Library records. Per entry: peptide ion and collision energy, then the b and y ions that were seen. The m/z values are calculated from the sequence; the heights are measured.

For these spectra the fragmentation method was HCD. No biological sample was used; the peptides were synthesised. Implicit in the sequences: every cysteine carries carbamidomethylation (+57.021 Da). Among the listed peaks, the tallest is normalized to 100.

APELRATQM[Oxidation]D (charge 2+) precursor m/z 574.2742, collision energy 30
m/z 134.045 I 2 <y1>
m/z 169.097 I 23 <b2>
m/z 281.080 I 53 <y2>
m/z 298.140 I 16 <b3>
m/z 409.139 I 6 <y3>
m/z 411.224 I 3 <b4>
m/z 434.238 I 15 <b8++>
m/z 490.229 I 2 <y8++>
m/z 507.755 I 17 <b9++>
m/z 510.186 I 4 <y4>
m/z 538.756 I 100 <y9++>
m/z 567.325 I 17 <b5>
m/z 581.224 I 3 <y5>
m/z 638.362 I 8 <b6>
m/z 737.325 I 15 <y6>
m/z 739.410 I 18 <b7>
m/z 850.409 I 24 <y7>
m/z 867.468 I 46 <b8>
m/z 979.451 I 35 <y8>
m/z 1076.504 I 7 <y9>

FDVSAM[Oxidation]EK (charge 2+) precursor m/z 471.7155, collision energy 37
m/z 147.113 I 16 <y1>
m/z 263.103 I 100 <b2>
m/z 276.155 I 35 <y2>
m/z 362.171 I 1 <b3>
m/z 423.191 I 44 <y3>
m/z 494.228 I 36 <y4>
m/z 581.260 I 84 <y5>
m/z 680.328 I 42 <y6>
m/z 795.355 I 26 <y7>

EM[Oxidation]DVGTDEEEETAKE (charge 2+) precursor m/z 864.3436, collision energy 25
m/z 148.060 I 1 <y1>
m/z 276.155 I 20 <y2>
m/z 277.085 I 16 <b2>
m/z 347.193 I 13 <y3>
m/z 392.112 I 16 <b3>
m/z 448.240 I 20 <y4>
m/z 491.181 I 19 <b4>
m/z 548.202 I 3 <b5>
m/z 577.283 I 11 <y5>
m/z 649.250 I 3 <b6>
m/z 668.791 I 3 <y12++>
m/z 706.325 I 11 <y6>
m/z 726.305 I 3 <y13++>
m/z 764.277 I 2 <b7>
m/z 790.817 I 2 <b14++>
m/z 799.822 I 2 <y14++>
m/z 835.368 I 9 <y7>
m/z 893.319 I 2 <b8>
m/z 964.411 I 10 <y8>
m/z 1022.362 I 2 <b9>
m/z 1079.438 I 21 <y9>
m/z 1151.405 I 2 <b10>
m/z 1180.485 I 16 <y10>
m/z 1237.507 I 100 <y11>
m/z 1280.447 I 2 <b11>
m/z 1336.575 I 9 <y12>
m/z 1451.602 I 17 <y13>

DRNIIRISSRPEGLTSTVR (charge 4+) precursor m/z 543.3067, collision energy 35
m/z 175.119 I 100 <y1>
m/z 384.727 I 20 <b6++>
m/z 404.570 I 20 <b10+++>
m/z 462.267 I 20 <y4>
m/z 479.936 I 20 <b12+++>
m/z 499.262 I 40 <b4>
m/z 528.301 I 20 <b9++>
m/z 563.315 I 40 <y5>
m/z 633.013 I 40 <b17+++>
m/z 633.697 I 60 <y17+++>
m/z 645.344 I 20 <y12++>
m/z 666.036 I 20 <b18+++>
m/z 701.886 I 20 <y13++>

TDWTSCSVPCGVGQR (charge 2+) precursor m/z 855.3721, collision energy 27
m/z 175.119 I 3 <y1>
m/z 217.082 I 4 <b2>
m/z 360.199 I 11 <y3>
m/z 403.161 I 8 <b3>
m/z 504.209 I 6 <b4>
m/z 516.289 I 4 <y5>
m/z 676.320 I 2 <y6>
m/z 747.335 I 2 <y13++>
m/z 751.272 I 4 <b6>
m/z 773.372 I 100 <y7>
m/z 872.441 I 8 <y8>
m/z 937.372 I 4 <b8>
m/z 959.473 I 15 <y9>
m/z 1119.503 I 9 <y10>
m/z 1206.535 I 16 <y11>
m/z 1307.583 I 11 <y12>

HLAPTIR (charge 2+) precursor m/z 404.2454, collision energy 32
m/z 175.119 I 21 <y1>
m/z 243.655 I 2 <y4++>
m/z 251.150 I 54 <b2>
m/z 288.203 I 3 <y2>
m/z 322.187 I 6 <b3>
m/z 389.251 I 2 <y3>
m/z 486.303 I 31 <y4>
m/z 520.288 I 2 <b5>
m/z 557.341 I 100 <y5>
m/z 670.425 I 59 <y6>

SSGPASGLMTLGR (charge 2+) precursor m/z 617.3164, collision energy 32
m/z 175.071 I 4 <b2>
m/z 175.119 I 5 <y1>
m/z 232.093 I 1 <b3>
m/z 232.140 I 11 <y2>
m/z 329.146 I 2 <b4>
m/z 345.224 I 9 <y3>
m/z 400.183 I 6 <b5>
m/z 446.272 I 22 <y4>
m/z 487.215 I 3 <b6>
m/z 501.774 I 50 <y10++>
m/z 530.284 I 18 <y11++>
m/z 577.313 I 40 <y5>
m/z 657.320 I 1 <b8>
m/z 690.397 I 19 <y6>
m/z 747.418 I 90 <y7>
m/z 834.450 I 100 <y8>
m/z 905.487 I 39 <y9>
m/z 1002.540 I 16 <y10>
m/z 1059.562 I 14 <y11>

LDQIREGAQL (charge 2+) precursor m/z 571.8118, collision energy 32
m/z 132.102 I 43 <y1>
m/z 229.118 I 57 <b2>
m/z 260.160 I 29 <y2>
m/z 357.177 I 57 <b3>
m/z 442.235 I 14 <b8++>
m/z 626.362 I 29 <b5>
m/z 673.363 I 86 <y6>
m/z 755.405 I 29 <b6>
m/z 786.447 I 71 <y7>
m/z 914.505 I 86 <y8>
m/z 1011.522 I 71 <b9>
m/z 1029.532 I 100 <y9>

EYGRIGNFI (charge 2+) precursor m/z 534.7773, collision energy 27
m/z 132.102 I 82 <y1>
m/z 279.170 I 66 <y2>
m/z 293.113 I 10 <b2>
m/z 469.230 I 6 <b8++>
m/z 506.236 I 10 <b4>
m/z 619.320 I 8 <b5>
m/z 676.341 I 8 <b6>
m/z 776.441 I 100 <y7>
m/z 790.384 I 72 <b7>
m/z 937.453 I 44 <b8>
m/z 939.505 I 18 <y8>

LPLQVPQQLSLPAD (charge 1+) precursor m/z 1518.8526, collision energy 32
m/z 211.144 I 19 <b2>
m/z 302.135 I 16 <y3>
m/z 324.228 I 9 <b3>
m/z 415.219 I 7 <y4>
m/z 452.287 I 87 <b4>
m/z 551.355 I 100 <b5>
m/z 648.408 I 6 <b6>
m/z 743.393 I 3 <y7>
m/z 776.466 I 6 <b7>
m/z 904.525 I 21 <b8>
m/z 968.505 I 16 <y9>
m/z 1017.609 I 13 <b9>
m/z 1104.641 I 15 <b10>
m/z 1217.725 I 7 <b11>

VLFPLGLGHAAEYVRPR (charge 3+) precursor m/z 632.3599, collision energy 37
m/z 175.119 I 13 <y1>
m/z 213.160 I 52 <b2>
m/z 272.172 I 14 <y2>
m/z 345.706 I 2 <y5++>
m/z 360.228 I 2 <b3>
m/z 428.273 I 3 <y3>
m/z 445.746 I 2 <y7++>
m/z 481.264 I 6 <y8++>
m/z 527.341 I 2 <y4>
m/z 549.794 I 17 <y9++>
m/z 578.305 I 38 <y10++>
m/z 634.847 I 12 <y11++>
m/z 663.357 I 94 <y12++>
m/z 690.405 I 13 <y5>
m/z 719.899 I 53 <y13++>
m/z 768.426 I 100 <y14++>
m/z 819.447 I 5 <y6>
m/z 841.960 I 23 <y15++>
m/z 890.484 I 11 <y7>
m/z 961.521 I 11 <y8>
m/z 1098.580 I 1 <y9>
m/z 1155.602 I 5 <y10>